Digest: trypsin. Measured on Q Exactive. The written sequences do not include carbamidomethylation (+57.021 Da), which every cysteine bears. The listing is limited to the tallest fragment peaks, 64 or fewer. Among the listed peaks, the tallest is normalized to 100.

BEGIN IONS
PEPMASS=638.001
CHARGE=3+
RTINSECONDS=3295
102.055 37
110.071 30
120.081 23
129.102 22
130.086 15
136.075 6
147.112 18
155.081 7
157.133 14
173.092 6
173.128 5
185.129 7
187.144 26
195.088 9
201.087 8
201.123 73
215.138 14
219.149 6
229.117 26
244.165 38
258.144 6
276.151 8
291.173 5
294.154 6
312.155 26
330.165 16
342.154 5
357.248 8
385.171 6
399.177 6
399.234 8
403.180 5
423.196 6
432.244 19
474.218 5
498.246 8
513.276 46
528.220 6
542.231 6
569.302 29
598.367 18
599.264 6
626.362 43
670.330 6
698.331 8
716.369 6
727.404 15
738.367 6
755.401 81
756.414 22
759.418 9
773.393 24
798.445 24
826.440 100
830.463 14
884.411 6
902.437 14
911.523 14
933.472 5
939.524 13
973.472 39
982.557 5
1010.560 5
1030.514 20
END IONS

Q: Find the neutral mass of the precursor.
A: Take the m/z, subtract 1.00728, multiply what remains by 3, and you get 1910.981 Da.

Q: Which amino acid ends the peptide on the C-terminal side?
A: K, lysine.

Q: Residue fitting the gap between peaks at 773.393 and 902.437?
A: With a residue mass of 129.043, glutamate (E) matches the gap of 129.044.

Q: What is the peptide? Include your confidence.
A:
  RLENLEAIAEGFHGVEK | 0.99

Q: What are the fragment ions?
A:
147.112: y1
432.244: y4
569.302: y5
716.369: y6
773.393: y7
902.437: y8
973.472: y9
399.234: b3
513.276: b4
626.362: b5
755.401: b6
826.440: b7
939.524: b8
1010.560: b9
129.102: y1-H2O
130.086: y1-NH3
258.144: y2-H2O
598.367: a5
727.404: a6
798.445: a7
911.523: a8
157.133: int AI-CO
173.092: int EA-CO
185.129: int AI
195.088: int HG
201.087: int EA
294.154: int HGV
342.154: int GFH
399.177: int GFHG
423.196: int HGVE
102.055: Imm-E
110.071: Imm-H
120.081: Imm-F
Likely also present: DITLATETALPK (2+, m/z 636.85): b2 229.117, y2 244.165, b3 330.165, y3 357.248, y7 759.418, y8 830.463